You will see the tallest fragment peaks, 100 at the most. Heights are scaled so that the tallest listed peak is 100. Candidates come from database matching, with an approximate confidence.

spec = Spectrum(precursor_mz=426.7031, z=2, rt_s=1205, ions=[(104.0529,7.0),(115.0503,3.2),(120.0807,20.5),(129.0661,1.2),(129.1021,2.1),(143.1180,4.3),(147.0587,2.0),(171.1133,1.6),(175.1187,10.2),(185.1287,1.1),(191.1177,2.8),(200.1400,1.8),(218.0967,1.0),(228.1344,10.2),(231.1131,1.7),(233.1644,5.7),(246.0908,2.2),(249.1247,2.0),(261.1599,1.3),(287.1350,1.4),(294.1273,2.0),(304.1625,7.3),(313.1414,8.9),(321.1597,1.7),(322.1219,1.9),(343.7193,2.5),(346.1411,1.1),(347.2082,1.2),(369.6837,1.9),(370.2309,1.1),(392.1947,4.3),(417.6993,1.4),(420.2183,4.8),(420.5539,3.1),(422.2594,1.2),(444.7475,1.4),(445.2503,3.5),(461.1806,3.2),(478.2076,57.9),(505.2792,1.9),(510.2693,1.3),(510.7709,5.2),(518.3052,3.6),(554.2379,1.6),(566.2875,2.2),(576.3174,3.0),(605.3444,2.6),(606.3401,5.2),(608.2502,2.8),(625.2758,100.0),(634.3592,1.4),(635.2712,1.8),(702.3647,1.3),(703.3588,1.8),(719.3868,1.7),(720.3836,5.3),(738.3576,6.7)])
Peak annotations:
175.1187: y1
304.1625: y2
478.2076: y3
625.2758: y4
313.1414: y4^2
738.3576: y5
369.6837: y5^2
115.0503: b2
228.1344: b3
287.1350: y2-NH3
461.1806: y3-NH3
608.2502: y4-NH3
200.1400: a3
417.6993: parent-H2O^2
143.1180: GL-CO internal
171.1133: GL internal
233.1644: LF-CO internal
261.1599: LF internal
294.1273: FC[+71.0371]-CO internal
322.1219: FC[+71.0371] internal
120.0807: imm(F)
Peptide candidates:
  GGLFC[+71.0371]ER (probable)
Error: -5.1 ppm
Cleavages seen: 5 of 6
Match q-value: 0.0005
Source protein: DNA-directed RNA polymerase subunit beta' (rpoC, B2UQY1)
Protein's organism: Akkermansia muciniphila

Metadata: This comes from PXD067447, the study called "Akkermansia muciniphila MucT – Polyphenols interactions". The sample originates from Akkermansia muciniphila ATCC BAA-835. Sample details: strain: MucT (ATCC BAA-835); material: cells; medium: basal medium; treatment: vehicle control; time: 21 h. Protein digestion was performed with trypsin. Acquisition: HCD on Orbitrap Exploris 480.